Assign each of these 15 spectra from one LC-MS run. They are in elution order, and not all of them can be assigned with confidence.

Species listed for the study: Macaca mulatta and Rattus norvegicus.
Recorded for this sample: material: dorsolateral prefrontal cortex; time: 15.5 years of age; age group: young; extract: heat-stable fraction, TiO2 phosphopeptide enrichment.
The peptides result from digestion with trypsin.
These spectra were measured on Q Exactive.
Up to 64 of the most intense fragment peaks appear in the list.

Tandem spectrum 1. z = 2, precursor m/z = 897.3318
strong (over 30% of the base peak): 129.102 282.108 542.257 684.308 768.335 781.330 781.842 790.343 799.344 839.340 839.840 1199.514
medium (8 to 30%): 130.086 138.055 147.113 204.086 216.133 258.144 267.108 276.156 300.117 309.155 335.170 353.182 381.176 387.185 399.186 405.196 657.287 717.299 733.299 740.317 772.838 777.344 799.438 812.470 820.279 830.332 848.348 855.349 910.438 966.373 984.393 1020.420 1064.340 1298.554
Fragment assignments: 147.113 is y1 +K, 276.156 is y2 +E, 405.196 is y3 +E, 542.257 is y4 +H, 657.287 is y5 +D, 129.102 is y1-H2O, 130.086 is y1-NH3, 258.144 is y2-H2O, 387.185 is y3-H2O, 740.317 is y6-H3PO4, 820.279 is y6-H2O, 855.349 is y7-H3PO4, 984.393 is y8-H3PO4, 1199.514 is y10-H3PO4, 733.299 is y12-H3PO4 2+, 300.117 is b3-H3PO4, 399.186 is b4-H3PO4, 848.348 is prec-H3PO4 2+
Putative peptide: ETS[+79.9663]VSKEDT[+79.9663]DHEEK 85%; or ET[+79.9663]SVSKEDT[+79.9663]DHEEK 5%; or ETSVS[+79.9663]KEDT[+79.9663]DHEEK 5%
The doubt is over which residue is modified.
Modified residues: phosphorylation on S3 and phosphorylation on T9
Calculated monoisotopic mass: 1792.6442 Da
Matched intensity: 36%
Backbone bonds with an ion: 5 of 13

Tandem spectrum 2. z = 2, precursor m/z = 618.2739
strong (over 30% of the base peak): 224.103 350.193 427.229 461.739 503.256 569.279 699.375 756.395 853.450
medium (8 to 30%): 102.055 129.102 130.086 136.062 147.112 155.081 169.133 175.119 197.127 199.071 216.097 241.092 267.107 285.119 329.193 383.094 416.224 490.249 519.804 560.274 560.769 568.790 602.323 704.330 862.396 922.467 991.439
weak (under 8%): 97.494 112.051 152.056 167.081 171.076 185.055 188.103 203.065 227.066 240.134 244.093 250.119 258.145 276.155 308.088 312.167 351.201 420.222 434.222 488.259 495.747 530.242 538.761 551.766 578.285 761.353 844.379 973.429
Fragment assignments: 175.119 is y1 +R, 329.193 is y3 +PG, 416.224 is y4 +S, 503.256 is y5 +S, 602.323 is y6 +V, 699.375 is y7 +P, 350.193 is y7 2+, 756.395 is y8 +G, 853.450 is y9 +P, 427.229 is y9 2+, 216.097 is b2 +NT, 383.094 is b3 +S[+79.9663], 312.167 is y3-NH3, 922.467 is y10-H3PO4, 461.739 is y10-H3PO4 2+, 199.071 is b2-NH3, 285.119 is b3-H3PO4, 188.103 is a2, 569.279 is prec-H3PO4 2+, 155.081 is int. PG, 169.133 is int. PV-CO, 197.127 is int. PV, 351.201 is int. PGPV
Putative peptide: NTS[+79.9663]PGPVSSPGR 99%
Modified residues: phosphorylation on S3
Calculated monoisotopic mass: 1234.5343 Da
Matched intensity: 66%
Backbone bonds with an ion: 9 of 11

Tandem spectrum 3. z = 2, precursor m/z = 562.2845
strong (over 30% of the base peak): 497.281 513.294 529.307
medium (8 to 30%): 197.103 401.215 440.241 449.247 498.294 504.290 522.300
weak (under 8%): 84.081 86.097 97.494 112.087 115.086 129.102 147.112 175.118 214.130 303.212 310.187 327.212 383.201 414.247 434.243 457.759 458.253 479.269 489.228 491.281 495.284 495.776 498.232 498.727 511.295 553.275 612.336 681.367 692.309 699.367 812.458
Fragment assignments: 147.112 is y1 +K, 303.212 is y2 +R, 529.307 is y4 +PE, 214.130 is b2 +GR, 327.212 is b3 +I, 414.247 is b4 +S, 692.309 is b6 +T[+79.9663]P, 489.228 is b8 2+ +ER, 129.102 is y1-H2O, 511.295 is y4-H2O, 612.336 is y5-H3PO4, 699.367 is y6-H3PO4, 812.458 is y7-H3PO4, 197.103 is b2-NH3, 310.187 is b3-NH3, 497.281 is b5-H3PO4, 440.241 is b8-H3PO4 2+, 513.294 is prec-H3PO4 2+, 553.275 is prec-H2O 2+, 383.201 is int. PER, 84.081 is imm. K-NH3, 86.097 is imm. L/I, 112.087 is imm. R-NH3
Putative peptide: GRIST[+79.9663]PERK 98%
Modified residues: phosphorylation on T5
Calculated monoisotopic mass: 1122.5547 Da
Matched intensity: 62%
Backbone bonds with an ion: 7 of 8

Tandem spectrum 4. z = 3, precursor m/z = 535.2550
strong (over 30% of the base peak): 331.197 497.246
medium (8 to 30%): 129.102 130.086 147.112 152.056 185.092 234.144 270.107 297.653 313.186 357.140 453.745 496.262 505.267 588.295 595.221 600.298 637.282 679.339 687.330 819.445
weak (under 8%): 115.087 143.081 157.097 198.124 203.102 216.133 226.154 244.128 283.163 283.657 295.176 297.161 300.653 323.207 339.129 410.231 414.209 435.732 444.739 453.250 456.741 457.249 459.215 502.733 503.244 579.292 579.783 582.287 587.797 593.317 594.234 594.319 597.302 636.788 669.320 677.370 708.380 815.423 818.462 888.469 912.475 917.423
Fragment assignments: 147.112 is y1 +K, 234.144 is y2 +S, 331.197 is y3 +P, 226.154 is b2 +KP, 313.186 is b3 +S, 157.097 is b3 2+, 637.282 is b10 2+, 129.102 is y1-H2O, 130.086 is y1-NH3, 216.133 is y2-H2O, 497.246 is y8-H2O 2+, 597.302 is y10-H3PO4 2+, 295.176 is b3-H2O, 588.295 is b10-H3PO4 2+, 185.092 is int. PS
Putative peptide: KPSLS[+79.9663]EKKT[+79.9663]NPSK 40%; or KPS[+79.9663]LSEKKT[+79.9663]NPSK 25%; or KPS[+79.9663]LS[+79.9663]EKKTNPSK 20%
The doubt is over which residue is modified.

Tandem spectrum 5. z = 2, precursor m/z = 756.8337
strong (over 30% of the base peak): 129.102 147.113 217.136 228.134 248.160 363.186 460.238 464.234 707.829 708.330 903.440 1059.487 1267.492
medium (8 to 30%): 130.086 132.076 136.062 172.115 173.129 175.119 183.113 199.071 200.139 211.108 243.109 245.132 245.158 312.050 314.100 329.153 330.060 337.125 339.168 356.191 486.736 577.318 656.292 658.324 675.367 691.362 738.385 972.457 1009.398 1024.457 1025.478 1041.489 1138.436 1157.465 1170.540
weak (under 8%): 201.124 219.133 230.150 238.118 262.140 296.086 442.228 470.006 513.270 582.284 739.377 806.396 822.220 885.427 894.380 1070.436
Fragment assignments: 147.113 is y1 +K, 248.160 is y2 +T, 363.186 is y3 +D, 464.234 is y4 +T, 577.318 is y5 +I, 691.362 is y6 +N, 903.440 is y8 +PD, 1070.436 is y9 +S[+79.9663], 1157.465 is y10 +S, 228.134 is b2 +LN, 356.191 is b3 +Q, 129.102 is y1-H2O, 130.086 is y1-NH3, 230.150 is y2-H2O, 885.427 is y8-H2O, 972.457 is y9-H3PO4, 486.736 is y9-H3PO4 2+, 1059.487 is y10-H3PO4, 211.108 is b2-NH3, 339.168 is b3-NH3, 200.139 is a2, 243.109 is int. NQ, 656.292 is int. PDNITD
Putative peptide: LNQSS[+79.9663]PDNITDTK 99%
Modified residues: phosphorylation on S5
Calculated monoisotopic mass: 1511.6505 Da
Matched intensity: 47%
Backbone bonds with an ion: 10 of 12

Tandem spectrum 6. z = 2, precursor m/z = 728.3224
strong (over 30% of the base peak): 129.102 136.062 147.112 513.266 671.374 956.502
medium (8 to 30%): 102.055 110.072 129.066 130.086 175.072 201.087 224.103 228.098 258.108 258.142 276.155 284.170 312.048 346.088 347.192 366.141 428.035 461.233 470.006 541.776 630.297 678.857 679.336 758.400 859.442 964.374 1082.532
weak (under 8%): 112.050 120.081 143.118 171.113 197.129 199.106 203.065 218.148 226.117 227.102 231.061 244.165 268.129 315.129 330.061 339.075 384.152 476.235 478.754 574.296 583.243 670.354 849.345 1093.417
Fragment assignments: 147.112 is y1 +K, 276.155 is y2 +E, 347.192 is y3 +A, 461.233 is y4 +N, 671.374 is y6 +PL, 758.400 is y7 +S, 859.442 is y8 +T, 956.502 is y9 +P, 478.754 is y9 2+, 175.072 is b2 +SS, 129.102 is y1-H2O, 130.086 is y1-NH3, 258.142 is y2-H2O, 513.266 is y10-H3PO4 2+, 541.776 is y11-H3PO4 2+, 258.108 is b3-H2O, 315.129 is b4-H2O, 679.336 is prec-H3PO4 2+, 171.113 is int. PT-CO, 199.106 is int. PT, 201.087 is int. AE, 102.055 is imm. E
Putative peptide: SSTGS[+79.9663]PTSPLNAEK 99%
Modified residues: phosphorylation on S5
Calculated monoisotopic mass: 1454.6290 Da
Matched intensity: 59%
Backbone bonds with an ion: 9 of 13

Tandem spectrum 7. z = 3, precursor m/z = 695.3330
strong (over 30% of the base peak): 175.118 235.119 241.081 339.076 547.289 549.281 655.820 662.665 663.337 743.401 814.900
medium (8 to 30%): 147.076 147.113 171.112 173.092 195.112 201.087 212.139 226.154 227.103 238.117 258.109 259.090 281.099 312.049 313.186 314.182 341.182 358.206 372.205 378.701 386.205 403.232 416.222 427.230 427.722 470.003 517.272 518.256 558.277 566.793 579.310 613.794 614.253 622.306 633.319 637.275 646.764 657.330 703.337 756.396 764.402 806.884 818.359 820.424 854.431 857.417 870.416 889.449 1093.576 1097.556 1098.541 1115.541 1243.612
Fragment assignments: 147.113 is y1 +K, 403.232 is y3 +QQ, 518.256 is y4 +D, 743.401 is y6 +PK, 372.205 is y6 2+, 1097.556 is y9 +PEQ, 549.281 is y9 2+, 358.206 is b3 +KTQ, 820.424 is b7, 386.205 is y3-NH3, 854.431 is y7-NH3, 427.230 is y7-H2O 2+, 427.722 is y7-NH3 2+, 814.900 is y14-H3PO4 2+, 212.139 is b2-H2O, 341.182 is b3-NH3, 889.449 is b8-H3PO4, 1115.541 is b10-H3PO4, 558.277 is b10-H3PO4 2+, 1243.612 is b11-H3PO4, 622.306 is b11-H3PO4 2+, 662.665 is prec-H3PO4 3+, 226.154 is int. PK, 227.103 is int. PE, 235.119 is int. PH, 258.109 is int. EQ
Putative peptide: KTQPHEVS[+79.9663]PEQPKDQQK 99%
Modified residues: phosphorylation on S8
Calculated monoisotopic mass: 2082.9735 Da
Matched intensity: 47%
Backbone bonds with an ion: 7 of 16

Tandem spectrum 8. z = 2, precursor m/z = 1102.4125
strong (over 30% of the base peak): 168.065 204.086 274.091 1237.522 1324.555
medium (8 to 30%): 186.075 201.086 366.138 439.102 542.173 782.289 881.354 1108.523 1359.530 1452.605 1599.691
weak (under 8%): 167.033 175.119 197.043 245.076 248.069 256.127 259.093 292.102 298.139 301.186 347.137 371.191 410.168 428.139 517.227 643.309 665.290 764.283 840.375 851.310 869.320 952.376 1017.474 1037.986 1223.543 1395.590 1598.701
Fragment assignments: 881.354 is y7, 1237.522 is y11, 1324.555 is y12 +S, 1395.590 is y13 +A, 1452.605 is y14 +G, 245.076 is b2 +DE, 428.139 is b5-H3PO4, 782.289 is b9-H3PO4, 869.320 is b10-H3PO4, 256.127 is int. ASP
Putative peptide: DEGGS[+79.9663]PEGASPSTASEMEEEK 90%
Modified residues: phosphorylation on S5
Calculated monoisotopic mass: 2202.8148 Da
Matched intensity: 28%
Backbone bonds with an ion: 6 of 20

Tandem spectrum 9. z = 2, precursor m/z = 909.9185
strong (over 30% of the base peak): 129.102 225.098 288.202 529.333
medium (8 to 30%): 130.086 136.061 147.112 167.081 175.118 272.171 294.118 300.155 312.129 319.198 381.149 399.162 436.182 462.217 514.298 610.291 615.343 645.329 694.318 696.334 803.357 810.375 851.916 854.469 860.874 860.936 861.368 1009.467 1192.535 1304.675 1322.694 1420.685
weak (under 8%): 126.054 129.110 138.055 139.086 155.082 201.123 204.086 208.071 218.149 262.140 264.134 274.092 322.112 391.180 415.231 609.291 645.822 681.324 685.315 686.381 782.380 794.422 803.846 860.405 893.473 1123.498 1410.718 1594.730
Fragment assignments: 147.112 is y1 +K, 218.149 is y2 +A, 319.198 is y3 +T, 529.333 is y5 +PI, 1009.467 is y9, 1420.685 is y13, 1594.730 is y15 +SS, 225.098 is b2 +SH, 312.129 is b3 +S, 399.162 is b4 +S, 696.334 is b7 +PSL, 810.375 is b8 +N, 1123.498 is b11 +PDT, 129.102 is y1-H2O, 130.086 is y1-NH3, 201.123 is y2-NH3, 610.291 is y11-NH3 2+, 1322.694 is y13-H3PO4, 294.118 is b3-H2O, 381.149 is b4-H2O, 1192.535 is b12-H3PO4, 782.380 is a8, 860.936 is prec-H3PO4 2+
Putative peptide: SHSSPSLNPDTS[+79.9663]PITAK 65%; or SHSSPSLNPDT[+79.9663]SPITAK 30%
The doubt is over which residue is modified.

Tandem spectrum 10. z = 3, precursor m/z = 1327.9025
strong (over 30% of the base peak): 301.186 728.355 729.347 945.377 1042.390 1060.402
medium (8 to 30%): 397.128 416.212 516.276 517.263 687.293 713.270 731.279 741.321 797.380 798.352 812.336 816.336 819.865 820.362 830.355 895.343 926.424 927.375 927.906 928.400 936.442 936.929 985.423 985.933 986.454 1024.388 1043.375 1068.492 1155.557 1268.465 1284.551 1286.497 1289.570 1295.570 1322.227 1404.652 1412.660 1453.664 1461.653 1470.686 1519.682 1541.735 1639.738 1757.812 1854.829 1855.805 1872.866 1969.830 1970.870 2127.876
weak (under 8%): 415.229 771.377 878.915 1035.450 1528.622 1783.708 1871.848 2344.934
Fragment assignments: 301.186 is y3 +GPK, 415.229 is y4 +N, 516.276 is y5 +T, 728.355 is y7 +PD, 895.343 is y8 +S[+79.9663], 1024.388 is y9 +E, 819.865 is y16 2+, 1854.829 is y18 +TD, 927.906 is y18 2+, 1969.830 is y19 +D, 985.423 is y19 2+, 1461.653 is y28 2+, 731.279 is b7, 830.355 is b8 +V, 945.377 is b9 +D, 1060.402 is b10 +D, 1286.497 is b12 +PE, 1528.622 is b14 +NQ, 2127.876 is b20, 797.380 is y8-H3PO4, 926.424 is y9-H3PO4, 1155.557 is y11-H3PO4, 878.915 is y18-H3PO4 2+, 1871.848 is y19-H3PO4, 936.442 is y19-H3PO4 2+, 1412.660 is y28-H3PO4 2+, 713.270 is b7-H2O, 812.336 is b8-H2O, 927.375 is b9-H2O, 1042.390 is b10-H2O, 1043.375 is b10-NH3, 1783.708 is b17-NH3, 1322.227 is prec-NH3 3+, 820.362 is y16 2+ isotope, 985.933 is y19 2+ isotope, 1872.866 is y19-H3PO4 isotope
Putative peptide: EDEKGGDVDDPENQNSALVDTDASGGLTKES[+79.9663]PDTNGPK 90%
Modified residues: phosphorylation on S31
Calculated monoisotopic mass: 3980.6920 Da
Matched intensity: 66%
Backbone bonds with an ion: 15 of 37

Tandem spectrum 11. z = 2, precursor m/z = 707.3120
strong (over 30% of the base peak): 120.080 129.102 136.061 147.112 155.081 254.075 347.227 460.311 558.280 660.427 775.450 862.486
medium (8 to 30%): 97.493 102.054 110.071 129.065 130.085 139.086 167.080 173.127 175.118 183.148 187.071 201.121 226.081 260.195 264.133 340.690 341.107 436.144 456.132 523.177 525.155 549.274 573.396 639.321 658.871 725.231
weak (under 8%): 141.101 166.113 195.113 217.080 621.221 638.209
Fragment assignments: 147.112 is y1 +K, 260.195 is y2 +L, 347.227 is y3 +S, 460.311 is y4 +L, 573.396 is y5 +I, 660.427 is y6 +S, 775.450 is y7 +D, 862.486 is y8 +S, 129.102 is y1-H2O, 130.085 is y1-NH3, 155.081 is a2, 173.127 is int. SI-CO, 201.121 is int. SI
Putative peptide: [-17.0265]-QASS[+79.9663]DSDSILSLK 80%; or [-17.0265]-QAS[+79.9663]SDSDSILSLK 15%
The doubt is over which residue is modified.

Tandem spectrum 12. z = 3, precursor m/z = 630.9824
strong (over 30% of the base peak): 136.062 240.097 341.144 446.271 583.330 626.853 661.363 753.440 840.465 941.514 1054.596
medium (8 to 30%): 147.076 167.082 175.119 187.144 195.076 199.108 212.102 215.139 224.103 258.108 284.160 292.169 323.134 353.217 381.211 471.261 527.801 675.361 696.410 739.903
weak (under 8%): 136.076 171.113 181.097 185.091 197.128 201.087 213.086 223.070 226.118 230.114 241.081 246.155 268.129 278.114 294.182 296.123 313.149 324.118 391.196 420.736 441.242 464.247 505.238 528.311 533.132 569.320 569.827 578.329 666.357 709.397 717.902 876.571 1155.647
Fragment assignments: 175.119 is y1 +R, 246.155 is y2 +A, 446.271 is y4 +SI, 583.330 is y5 +H, 292.169 is y5 2+, 696.410 is y6 +L, 753.440 is y7 +G, 840.465 is y8 +S, 420.736 is y8 2+, 941.514 is y9 +T, 471.261 is y9 2+, 1054.596 is y10 +I, 527.801 is y10 2+, 1155.647 is y11 +T, 578.329 is y11 2+, 626.853 is y12 2+ +P, 258.108 is b2 +EQ, 569.320 is y11-H2O 2+, 661.363 is y13-H3PO4 2+, 717.902 is y14-H3PO4 2+, 240.097 is b2-H2O, 241.081 is b2-NH3, 341.144 is b3-H2O, 230.114 is a2, 171.113 is int. GL, 181.097 is int. PT-H2O, 187.144 is int. TL-CO, 197.128 is int. TL-H2O, 199.108 is int. PT, 215.139 is int. TL, 569.827 is y11-H2O 2+ isotope
Putative peptide: EQTLS[+79.9663]PTITSGLHSIAR 99%
Modified residues: phosphorylation on S5
Calculated monoisotopic mass: 1889.9248 Da
Matched intensity: 69%
Backbone bonds with an ion: 12 of 16

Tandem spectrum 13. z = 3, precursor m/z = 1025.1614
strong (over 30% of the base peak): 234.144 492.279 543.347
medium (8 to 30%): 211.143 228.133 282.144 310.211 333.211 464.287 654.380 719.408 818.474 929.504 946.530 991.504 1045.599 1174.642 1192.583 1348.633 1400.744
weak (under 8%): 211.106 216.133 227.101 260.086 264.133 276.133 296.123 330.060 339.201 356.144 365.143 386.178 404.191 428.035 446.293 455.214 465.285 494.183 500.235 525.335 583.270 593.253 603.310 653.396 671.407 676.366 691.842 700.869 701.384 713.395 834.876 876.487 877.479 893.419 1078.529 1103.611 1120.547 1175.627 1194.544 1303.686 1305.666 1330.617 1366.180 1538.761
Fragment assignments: 234.144 is y2 +SK, 333.211 is y3 +V, 446.293 is y4 +I, 543.347 is y5 +P, 671.407 is y6 +Q, 818.474 is y7 +F, 946.530 is y8 +Q, 1045.599 is y9 +V, 1174.642 is y10 +E, 1303.686 is y11 +E, 1400.744 is y12 +P, 700.869 is y12 2+, 228.133 is b2 +VQ, 719.408 is b7, 1103.611 is b11, 1305.666 is b13 +DS, 216.133 is y2-H2O, 525.335 is y5-H2O, 653.396 is y6-H2O, 654.380 is y6-NH3, 929.504 is y8-NH3, 211.106 is b2-NH3, 211.143 is int. PL, 227.101 is int. PE, 264.133 is int. PPS-H2O, 276.133 is int. QF, 282.144 is int. PPS, 310.211 is int. PIV, 339.201 is int. QPI, 356.144 is int. PEE, 404.191 is int. QFQ, 455.214 is int. PEEV, 492.279 is int. PPSPL, 500.235 is int. PSSID, 583.270 is int. PEEVQ
Putative peptide: VQPPSPLPSSIDSNSS[+79.9663]PEEVQFQPIVSK 70%; or VQPPSPLPSSIDSNS[+79.9663]SPEEVQFQPIVSK 20%
The doubt is over which residue is modified.

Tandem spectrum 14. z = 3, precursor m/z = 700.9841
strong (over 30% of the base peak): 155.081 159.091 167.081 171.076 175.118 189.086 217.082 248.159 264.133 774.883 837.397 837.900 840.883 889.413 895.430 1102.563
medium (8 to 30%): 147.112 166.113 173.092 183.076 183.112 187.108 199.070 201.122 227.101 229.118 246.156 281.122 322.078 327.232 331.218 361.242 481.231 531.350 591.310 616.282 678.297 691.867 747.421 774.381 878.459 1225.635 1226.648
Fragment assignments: 147.112 is y1 +K, 248.159 is y2 +T, 361.242 is y3 +L, 531.350 is y5 +GI, 747.421 is y7 +SE, 878.459 is y8 +M, 1102.563 is y10 +SH, 774.381 is y14 2+, 217.082 is b2 +TD, 837.397 is y16-H3PO4 2+, 199.070 is b2-H2O, 189.086 is a2, 322.078 is int. GS[+79.9663]P, 837.900 is y16-H3PO4 2+ isotope
Putative peptide: TDLGS[+79.9663]PNSFSHMSEGILTK 95%
Modified residues: phosphorylation on S5
Calculated monoisotopic mass: 2099.9235 Da
Matched intensity: 39%
Backbone bonds with an ion: 9 of 18

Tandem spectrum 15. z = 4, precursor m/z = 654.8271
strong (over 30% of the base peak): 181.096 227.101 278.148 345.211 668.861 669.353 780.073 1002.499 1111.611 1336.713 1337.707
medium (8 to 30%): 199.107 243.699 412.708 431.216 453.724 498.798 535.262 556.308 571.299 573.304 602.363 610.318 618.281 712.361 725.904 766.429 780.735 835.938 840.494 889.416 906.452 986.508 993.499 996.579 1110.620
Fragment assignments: 345.211 is y3 +PTK, 571.299 is y5 +PE, 840.494 is y7 +LR, 996.579 is y9 +GV, 498.798 is y9 2+, 1110.620 is y10 +N, 1336.713 is y12 +PE, 668.861 is y12 2+, 199.107 is b2 +TP, 181.096 is b2-H2O, 278.148 is b3-H2O, 712.361 is b7-H3PO4, 453.724 is b9-H3PO4 2+, 227.101 is int. PE, 610.318 is int. PENGVL, 1337.707 is y12 isotope
Putative peptide: TPPAS[+79.9663]LYHGYLPENGVLRPEPTK 55%; or T[+79.9663]PPASLYHGYLPENGVLRPEPTK 35%
The doubt is over which residue is modified.